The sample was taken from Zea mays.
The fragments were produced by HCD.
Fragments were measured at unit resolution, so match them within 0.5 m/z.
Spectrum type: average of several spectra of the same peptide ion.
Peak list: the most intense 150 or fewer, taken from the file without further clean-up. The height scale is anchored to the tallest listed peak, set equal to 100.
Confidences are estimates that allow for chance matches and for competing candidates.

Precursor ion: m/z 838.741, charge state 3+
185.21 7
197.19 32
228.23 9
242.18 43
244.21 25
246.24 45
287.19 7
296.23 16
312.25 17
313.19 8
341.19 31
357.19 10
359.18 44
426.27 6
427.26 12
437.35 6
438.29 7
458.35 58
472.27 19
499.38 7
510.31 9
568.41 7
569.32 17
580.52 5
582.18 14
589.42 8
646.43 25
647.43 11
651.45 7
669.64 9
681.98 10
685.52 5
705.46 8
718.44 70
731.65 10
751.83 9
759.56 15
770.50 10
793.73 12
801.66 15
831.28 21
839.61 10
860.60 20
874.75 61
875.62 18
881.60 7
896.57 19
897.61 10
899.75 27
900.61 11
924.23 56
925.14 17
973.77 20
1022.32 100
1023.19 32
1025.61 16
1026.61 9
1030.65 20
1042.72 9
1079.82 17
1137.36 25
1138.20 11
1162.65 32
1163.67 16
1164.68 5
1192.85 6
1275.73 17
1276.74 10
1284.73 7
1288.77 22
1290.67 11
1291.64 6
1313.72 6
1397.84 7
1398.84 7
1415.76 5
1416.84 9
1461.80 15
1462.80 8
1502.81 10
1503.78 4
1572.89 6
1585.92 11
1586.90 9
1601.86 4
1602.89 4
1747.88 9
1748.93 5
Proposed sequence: [+42.0106]-AQDDPVVSAQWLHEHLGMPDVK [firm]
Mods: acetylation on the N-terminus
Elemental formula: C111H168N30O35S
Order not fixed by the main ion series: A1-Q2, A9-Q10, P19-D20, V21-K22
Interpreted peaks:
1022.32	y18²⁺
874.75	y15²⁺
458.35	y4
924.23	y16²⁺
246.24	y2
242.18	b2
1162.65	y10
646.43	y6
1137.36	y20²⁺
831.28	y14²⁺
973.77	y17²⁺
896.57	y8
472.27	b4
569.32	b5
1275.73	y11
1079.82	y19²⁺
1163.67	y10 13C
1025.61	y9
759.56	y7
1461.80	y12
647.43	y6 13C
731.65	y12²⁺
897.61	y8 13C
681.98	y18³⁺
357.19	b3
1276.74	y11 13C
1747.88	y15
228.23	y2-H2O
1026.61	y9 13C
589.42	y5
1462.80	y12 13C
651.45	b6-NH3
1572.89	y13-NH3
426.27	y11³⁺
1748.93	y15 13C
1601.86	b14-NH3
1602.89	b14-NH3 13C